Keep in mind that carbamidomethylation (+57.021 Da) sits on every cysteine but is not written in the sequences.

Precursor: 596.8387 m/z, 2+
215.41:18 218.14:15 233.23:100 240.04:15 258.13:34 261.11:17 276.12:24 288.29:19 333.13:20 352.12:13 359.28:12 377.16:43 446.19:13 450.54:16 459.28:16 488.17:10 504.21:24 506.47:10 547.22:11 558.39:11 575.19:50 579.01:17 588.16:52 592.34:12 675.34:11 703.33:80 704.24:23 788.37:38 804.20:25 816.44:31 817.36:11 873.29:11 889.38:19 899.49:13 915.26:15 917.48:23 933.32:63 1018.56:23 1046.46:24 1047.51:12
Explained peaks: 276.12 (y2); 377.16 (y3); 504.21 (b4); 575.19 (b5); 288.29 (b5²⁺); 703.33 (b6); 352.12 (b6²⁺); 816.44 (b7); 917.48 (b8); 459.28 (b8²⁺); 1046.46 (b9); 258.13 (y2-H2O); 899.49 (b8-H2O); 675.34 (a6); 1018.56 (y9-H2O or a9); 588.16 (prec-H2O²⁺); 704.24 (b6 isotope); 817.36 (b7 isotope); 1047.51 (b9 isotope)
Possible sequences:
1. RVTFAQITEK 99%
Formula: C53H89N15O16 | Calculated monoisotopic mass: 1191.6612 Da | Backbone bonds with an ion: 6 of 9 | Protein: HTH-type transcriptional regulator MhqR (mhqR, O31672) | Residues: 88-97 | Species: Bacillus subtilis | Precursor neutral mass: 1191.663 Da

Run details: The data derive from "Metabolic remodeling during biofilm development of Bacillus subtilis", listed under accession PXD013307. Sample origin: Bacillus subtilis subsp. subtilis NCIB 3610 = ATCC 6051 = DSM 10. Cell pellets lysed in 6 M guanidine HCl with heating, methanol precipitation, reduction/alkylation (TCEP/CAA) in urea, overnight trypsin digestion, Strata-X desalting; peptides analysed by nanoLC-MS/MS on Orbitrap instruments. The proteins had been digested by trypsin. For these spectra the fragmentation method was HCD. Fragment m/z values are accurate only to about 0.5.